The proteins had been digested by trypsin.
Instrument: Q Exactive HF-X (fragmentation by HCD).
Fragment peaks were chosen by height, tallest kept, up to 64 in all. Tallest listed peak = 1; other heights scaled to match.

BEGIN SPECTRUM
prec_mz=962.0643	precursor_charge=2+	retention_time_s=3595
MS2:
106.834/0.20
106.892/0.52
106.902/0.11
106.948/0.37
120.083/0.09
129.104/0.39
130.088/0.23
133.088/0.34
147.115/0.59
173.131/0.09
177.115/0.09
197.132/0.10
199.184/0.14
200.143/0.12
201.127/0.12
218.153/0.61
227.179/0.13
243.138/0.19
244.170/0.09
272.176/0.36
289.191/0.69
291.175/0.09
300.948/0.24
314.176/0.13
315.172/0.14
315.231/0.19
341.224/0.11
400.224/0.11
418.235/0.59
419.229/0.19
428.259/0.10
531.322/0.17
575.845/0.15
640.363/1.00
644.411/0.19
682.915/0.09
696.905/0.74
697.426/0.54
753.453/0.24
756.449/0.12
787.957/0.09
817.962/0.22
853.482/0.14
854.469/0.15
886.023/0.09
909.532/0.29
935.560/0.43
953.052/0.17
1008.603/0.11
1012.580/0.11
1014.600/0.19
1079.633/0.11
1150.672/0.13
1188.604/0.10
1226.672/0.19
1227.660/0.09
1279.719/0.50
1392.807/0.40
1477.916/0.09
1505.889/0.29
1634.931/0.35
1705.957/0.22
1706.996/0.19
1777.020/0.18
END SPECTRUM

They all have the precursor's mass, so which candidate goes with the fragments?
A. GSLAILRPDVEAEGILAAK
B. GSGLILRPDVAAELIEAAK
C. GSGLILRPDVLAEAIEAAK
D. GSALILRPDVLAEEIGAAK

It's B: GSGLILRPDVAAELIEAAK. Counting the matched b and y ions gives 8 for A, 24 for B, 21 for C and 8 for D.

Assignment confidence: 0.99
Peak labels: y1 = 147.115; y2 = 218.153; y3 = 289.191; y4 = 418.235; y5 = 531.322; y6 = 644.411; y10 = 1014.600; y12 = 1226.672; b4 = 315.172; b5 = 428.259; b9 = 909.532; b10 = 1008.603; b11 = 1079.633; b12 = 1150.672; b12++ = 575.845; b13 = 1279.719; b13++ = 640.363; b14 = 1392.807; b14++ = 696.905; b15 = 1505.889; b15++ = 753.453; b16 = 1634.931; b16++ = 817.962; b17 = 1705.957; b17++ = 853.482; b18 = 1777.020; y1-H2O = 129.104; y1-NH3 = 130.088; y2-H2O = 200.143; y2-NH3 = 201.127; y4-H2O = 400.224; p-H2O++ = 953.052; int. LI-CO = 199.184; int. LI = 227.179; int. EL = 243.138; int. AEL = 314.176